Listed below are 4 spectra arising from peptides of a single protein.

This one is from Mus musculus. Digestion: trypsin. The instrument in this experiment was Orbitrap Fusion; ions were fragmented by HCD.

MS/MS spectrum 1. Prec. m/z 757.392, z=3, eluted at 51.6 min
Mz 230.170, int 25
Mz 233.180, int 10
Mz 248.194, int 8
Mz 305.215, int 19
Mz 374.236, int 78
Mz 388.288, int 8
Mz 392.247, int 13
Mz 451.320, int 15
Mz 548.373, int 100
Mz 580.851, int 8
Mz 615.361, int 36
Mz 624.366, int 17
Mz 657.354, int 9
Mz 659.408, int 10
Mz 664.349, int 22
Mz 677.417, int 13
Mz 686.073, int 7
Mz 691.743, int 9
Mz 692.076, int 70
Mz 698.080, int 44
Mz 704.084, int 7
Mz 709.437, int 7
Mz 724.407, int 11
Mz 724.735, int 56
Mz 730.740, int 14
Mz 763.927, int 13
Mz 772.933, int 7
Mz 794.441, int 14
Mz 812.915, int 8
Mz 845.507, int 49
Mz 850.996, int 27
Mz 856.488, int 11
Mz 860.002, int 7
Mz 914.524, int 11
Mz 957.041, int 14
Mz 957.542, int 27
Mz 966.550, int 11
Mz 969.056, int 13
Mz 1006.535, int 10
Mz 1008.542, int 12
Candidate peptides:
* (tmtpro)-S(ph)PGEAK(tmtpro)S(ph)PAEPK(tmtpro) (prob. 99%)
Annotated peaks: {"305.215": "whole tag", "451.320": "y1", "548.373": "y2", "580.851": "b6-98^2+", "657.354": "b4-98", "659.408": "y3-18", "664.349": "b7-98^2+", "677.417": "y3", "709.437": "y8-98^2+", "724.735": "parent-98^3+", "812.915": "b10-98^2+", "845.507": "y5", "850.996": "y11-98^2+", "914.524": "y6-98"}

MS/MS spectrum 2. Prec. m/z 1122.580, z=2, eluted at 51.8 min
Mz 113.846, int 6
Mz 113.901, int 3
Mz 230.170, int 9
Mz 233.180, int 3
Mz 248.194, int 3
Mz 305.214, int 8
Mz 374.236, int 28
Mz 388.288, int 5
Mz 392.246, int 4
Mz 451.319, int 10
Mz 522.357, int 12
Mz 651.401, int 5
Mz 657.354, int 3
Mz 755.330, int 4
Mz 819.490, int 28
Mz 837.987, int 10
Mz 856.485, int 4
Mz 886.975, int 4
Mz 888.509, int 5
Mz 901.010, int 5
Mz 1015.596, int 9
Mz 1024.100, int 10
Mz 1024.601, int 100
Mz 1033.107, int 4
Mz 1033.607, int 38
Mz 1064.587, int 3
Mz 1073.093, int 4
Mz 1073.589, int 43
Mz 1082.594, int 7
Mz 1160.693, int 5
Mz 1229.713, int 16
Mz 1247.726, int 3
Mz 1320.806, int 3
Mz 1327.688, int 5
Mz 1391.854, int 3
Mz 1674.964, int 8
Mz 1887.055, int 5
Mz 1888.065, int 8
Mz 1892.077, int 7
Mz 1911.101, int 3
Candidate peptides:
* (tmtpro)-S(ph)PGEAK(tmtpro)S(ph)PAEAK(tmtpro) (prob. 99%)
Annotated peaks: {"305.214": "whole tag", "451.319": "y1", "522.357": "y2", "651.401": "y3", "657.354": "b4-98", "755.330": "b4", "819.490": "y5", "837.987": "y11-98^2+", "886.975": "y11^2+", "888.509": "y6-98", "1073.589": "parent-98^2+", "1160.693": "b6-98", "1320.806": "y7-98", "1327.688": "b7-98", "1391.854": "y8-98", "1674.964": "y11-98"}

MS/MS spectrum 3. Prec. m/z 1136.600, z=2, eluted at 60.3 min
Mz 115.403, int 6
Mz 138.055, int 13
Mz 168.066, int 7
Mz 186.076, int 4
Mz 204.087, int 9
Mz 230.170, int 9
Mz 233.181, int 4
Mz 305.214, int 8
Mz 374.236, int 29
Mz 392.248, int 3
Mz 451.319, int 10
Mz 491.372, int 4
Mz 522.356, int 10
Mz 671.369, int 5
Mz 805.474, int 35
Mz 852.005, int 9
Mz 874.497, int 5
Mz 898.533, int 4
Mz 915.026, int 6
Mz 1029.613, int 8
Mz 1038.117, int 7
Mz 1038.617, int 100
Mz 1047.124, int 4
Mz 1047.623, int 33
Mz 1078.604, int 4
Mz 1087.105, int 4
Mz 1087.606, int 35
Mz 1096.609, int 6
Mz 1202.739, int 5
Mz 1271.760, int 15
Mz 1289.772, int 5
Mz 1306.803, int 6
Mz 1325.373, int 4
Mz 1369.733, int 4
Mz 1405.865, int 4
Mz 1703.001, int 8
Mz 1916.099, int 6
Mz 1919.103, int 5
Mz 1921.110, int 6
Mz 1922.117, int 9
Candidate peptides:
* (tmtpro)-S(ph)PAEVK(tmtpro)S(ph)PGEAK(tmtpro) (prob. 99%)
Annotated peaks: {"305.214": "whole tag", "451.319": "y1", "522.356": "y2", "671.369": "b4-98", "805.474": "y5", "852.005": "y11-98^2+", "874.497": "y6-98", "1087.606": "parent-98^2+", "1202.739": "b6-98", "1306.803": "y7-98", "1369.733": "b7-98", "1405.865": "y8-98", "1703.001": "y11-98"}

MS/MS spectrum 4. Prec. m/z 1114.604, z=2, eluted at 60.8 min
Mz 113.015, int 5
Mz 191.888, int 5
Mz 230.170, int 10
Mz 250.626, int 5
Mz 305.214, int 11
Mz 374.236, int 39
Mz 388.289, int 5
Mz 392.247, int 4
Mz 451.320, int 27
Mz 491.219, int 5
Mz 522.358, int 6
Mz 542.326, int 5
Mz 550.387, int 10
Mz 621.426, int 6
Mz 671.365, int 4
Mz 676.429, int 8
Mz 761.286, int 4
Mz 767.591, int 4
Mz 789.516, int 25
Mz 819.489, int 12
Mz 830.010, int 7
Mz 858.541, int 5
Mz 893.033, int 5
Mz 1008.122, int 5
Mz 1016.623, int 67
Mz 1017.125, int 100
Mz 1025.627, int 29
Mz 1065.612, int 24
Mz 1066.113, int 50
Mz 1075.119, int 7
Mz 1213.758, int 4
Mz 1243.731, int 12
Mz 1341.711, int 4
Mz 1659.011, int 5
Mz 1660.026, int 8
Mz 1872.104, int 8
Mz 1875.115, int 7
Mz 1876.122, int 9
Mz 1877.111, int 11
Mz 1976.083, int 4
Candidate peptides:
* (tmtpro)-S(ph)PAEAK(tmtpro)S(ph)PAAVK(tmtpro) (prob. 99%)
Annotated peaks: {"305.214": "whole tag", "451.320": "y1", "542.326": "b3-98", "550.387": "y2", "621.426": "y3", "671.365": "b4-98", "789.516": "y5", "830.010": "y11-98^2+", "858.541": "y6-98", "1065.612": "parent-98^2+", "1066.113": "parent-98^2+ 13C", "1341.711": "b7-98", "1659.011": "y11-98", "1660.026": "y11-98 13C"}

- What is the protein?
  Neurofilament heavy polypeptide (Nefh, P19246).

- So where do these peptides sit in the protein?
  SPGEAKSPAEAK (529-540), SPGEAKSPAEPK (553-564), SPAEVKSPGEAK (673-684), SPAEAKSPAAVK (727-738).

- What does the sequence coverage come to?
  48 of 1090 residues (4%).